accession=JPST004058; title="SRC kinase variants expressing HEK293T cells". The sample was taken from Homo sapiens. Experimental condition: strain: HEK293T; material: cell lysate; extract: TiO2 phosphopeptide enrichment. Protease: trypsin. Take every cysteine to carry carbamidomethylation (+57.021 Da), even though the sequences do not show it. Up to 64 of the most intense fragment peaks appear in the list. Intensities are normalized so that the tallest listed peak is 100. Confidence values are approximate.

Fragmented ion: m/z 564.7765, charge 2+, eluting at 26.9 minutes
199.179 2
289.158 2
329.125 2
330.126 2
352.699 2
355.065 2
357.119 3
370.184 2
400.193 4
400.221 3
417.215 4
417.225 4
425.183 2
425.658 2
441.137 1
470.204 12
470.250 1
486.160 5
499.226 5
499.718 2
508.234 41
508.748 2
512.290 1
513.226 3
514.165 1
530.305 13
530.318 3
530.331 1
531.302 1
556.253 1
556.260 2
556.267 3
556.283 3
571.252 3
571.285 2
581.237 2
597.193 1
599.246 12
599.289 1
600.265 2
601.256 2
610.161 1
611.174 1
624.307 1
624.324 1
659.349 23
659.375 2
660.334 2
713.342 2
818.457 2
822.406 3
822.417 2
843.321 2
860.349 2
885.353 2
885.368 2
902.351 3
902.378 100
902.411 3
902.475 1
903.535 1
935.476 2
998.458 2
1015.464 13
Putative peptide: LLY[+79.9663]EIQNR, 99%
Modified residues: phosphorylation on Y3
Elemental formula: C47H78N13O17P
Theoretical neutral mass: 1127.5376 Da
Bond coverage: 6 of 7
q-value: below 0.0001
From protein: OTU domain-containing protein 4 (OTUD4, Q01804)
Residues: 458-465
Observed mass: 1127.538 Da
Order taken from the database: N7-R8
Interpreted peaks: {"a_2": 199.179, "y_2": 289.158, "int(LY[+79.9663]-CO)": 329.125, "int(LY[+79.9663])": 357.119, "y_3-NH3": 400.193, "y_3": 417.225, "b_3": 470.204, "y_7-H2O++": 499.226, "y_7-NH3++": 499.718, "y_7++": 508.234, "y_4": 530.305, "parent-NH3++": 556.260, "a_4": 571.252, "b_4-H2O": 581.237, "b_4": 599.246, "y_5": 659.349, "y_6-NH3": 885.353, "y_6": 902.378, "y_7": 1015.464}